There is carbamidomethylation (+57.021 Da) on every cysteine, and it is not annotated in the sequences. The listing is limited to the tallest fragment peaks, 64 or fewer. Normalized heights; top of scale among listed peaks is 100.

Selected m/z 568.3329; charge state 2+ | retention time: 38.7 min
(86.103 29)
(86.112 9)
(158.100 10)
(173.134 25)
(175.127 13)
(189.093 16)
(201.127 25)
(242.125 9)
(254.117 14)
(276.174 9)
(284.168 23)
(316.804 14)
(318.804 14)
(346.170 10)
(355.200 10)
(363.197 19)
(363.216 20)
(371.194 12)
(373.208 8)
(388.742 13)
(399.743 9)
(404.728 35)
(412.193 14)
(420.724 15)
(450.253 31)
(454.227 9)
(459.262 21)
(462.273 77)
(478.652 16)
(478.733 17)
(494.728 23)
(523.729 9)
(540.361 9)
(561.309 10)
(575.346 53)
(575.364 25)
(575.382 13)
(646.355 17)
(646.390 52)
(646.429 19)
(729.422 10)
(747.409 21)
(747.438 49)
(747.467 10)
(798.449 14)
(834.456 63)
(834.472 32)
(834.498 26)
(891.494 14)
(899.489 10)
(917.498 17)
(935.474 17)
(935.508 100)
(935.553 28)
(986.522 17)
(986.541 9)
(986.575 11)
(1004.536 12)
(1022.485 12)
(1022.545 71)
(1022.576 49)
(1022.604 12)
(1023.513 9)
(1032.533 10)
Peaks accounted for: 173.13 = a2; 201.13 = b2; 276.17 = y2; 284.17 = b3-H2O; 346.17 = y3-NH3; 363.20 = y3; 371.19 = b4-H2O; 373.21 = internal STAI; 459.26 = y9-H2O++; 462.27 = y4; 561.31 = b6; 575.35 = y5; 646.39 = y6; 729.42 = y7-H2O; 747.44 = y7; 834.47 = y8; 917.50 = y9-H2O; 935.51 = y9; 1004.54 = y10-H2O; 1022.55 = y10
Suggested sequence: ISTSTAIVSTR (prob. 99%)
Modified residues: none
Molecular formula: C47H86N14O18
Monoisotopic mass: 1134.6245 Da
Error: +23.6 ppm
Matched intensity: 46%
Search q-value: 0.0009
Protein match: CP52-like cement protein 3 (A0A1P8YQH1)
Residues: 58-68
Observed mass: 1134.651 Da

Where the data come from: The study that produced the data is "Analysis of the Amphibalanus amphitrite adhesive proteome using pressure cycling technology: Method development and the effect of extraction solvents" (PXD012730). Source species: Amphibalanus amphitrite. Sample details: material: adhesive (gummy glue). Enzymatic digestion was performed using trypsin. Note that the instrument was TripleTOF 5600.